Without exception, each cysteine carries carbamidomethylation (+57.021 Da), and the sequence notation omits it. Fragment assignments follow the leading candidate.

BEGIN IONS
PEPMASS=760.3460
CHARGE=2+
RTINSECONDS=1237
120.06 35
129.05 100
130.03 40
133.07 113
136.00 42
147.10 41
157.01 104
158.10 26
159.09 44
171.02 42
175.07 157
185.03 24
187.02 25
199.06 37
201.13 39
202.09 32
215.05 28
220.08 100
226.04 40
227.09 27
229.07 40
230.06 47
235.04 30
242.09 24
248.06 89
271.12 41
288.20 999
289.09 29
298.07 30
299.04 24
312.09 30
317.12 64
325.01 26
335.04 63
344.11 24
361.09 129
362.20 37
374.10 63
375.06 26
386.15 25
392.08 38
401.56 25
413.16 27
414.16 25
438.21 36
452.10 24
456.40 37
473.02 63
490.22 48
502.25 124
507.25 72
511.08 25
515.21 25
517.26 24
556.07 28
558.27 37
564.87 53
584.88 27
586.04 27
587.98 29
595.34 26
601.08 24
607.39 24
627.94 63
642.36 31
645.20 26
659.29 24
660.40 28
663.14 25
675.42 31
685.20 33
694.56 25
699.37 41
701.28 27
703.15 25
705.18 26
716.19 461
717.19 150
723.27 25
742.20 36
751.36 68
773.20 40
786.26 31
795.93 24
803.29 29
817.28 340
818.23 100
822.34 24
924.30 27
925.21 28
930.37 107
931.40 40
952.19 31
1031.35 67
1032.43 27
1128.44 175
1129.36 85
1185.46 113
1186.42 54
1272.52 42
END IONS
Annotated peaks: [(175.07, "y1 +R"), (361.09, "y2 +W"), (490.22, "y3 +E"), (716.19, "y5 +PE"), (817.28, "y6 +T"), (930.37, "y7 +L"), (1031.35, "y8 +T"), (1128.44, "y9 +P"), (1185.46, "y10 +G"), (1272.52, "y11 +S"), (248.06, "b2 +CS"), (335.04, "b3 +S"), (392.08, "b4 +G"), (703.15, "b7 +PTL"), (157.01, "y1-H2O"), (344.11, "y2-NH3"), (374.10, "b4-H2O"), (685.20, "b7-H2O"), (786.26, "b8-H2O"), (133.07, "a1"), (220.08, "a2"), (159.09, "immonium W"), (362.20, "y2 13C"), (717.19, "y5 13C"), (818.23, "y6 13C"), (931.40, "y7 13C"), (1032.43, "y8 13C"), (1129.36, "y9 13C"), (1186.42, "y10 13C")]
Rank 1: CSSGPTLTPEEWR (confidence 99%)
Monoisotopic mass: 1518.6773 Da | Explained intensity: 45% | Backbone bonds with an ion: 10 of 12 | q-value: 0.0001 | Protein: Regulatory protein zeste (prod, Q7JNE1) | Taxon: Drosophila melanogaster | Order not fixed by the main ion series: C1-S2, P9-E10

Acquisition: The study covers Drosophila melanogaster and Homo sapiens. Experimental condition: strain: S2. Digestion: trypsin. The experiment used Orbitrap Fusion as its mass spectrometer. Fragment tolerance: 0.5 m/z.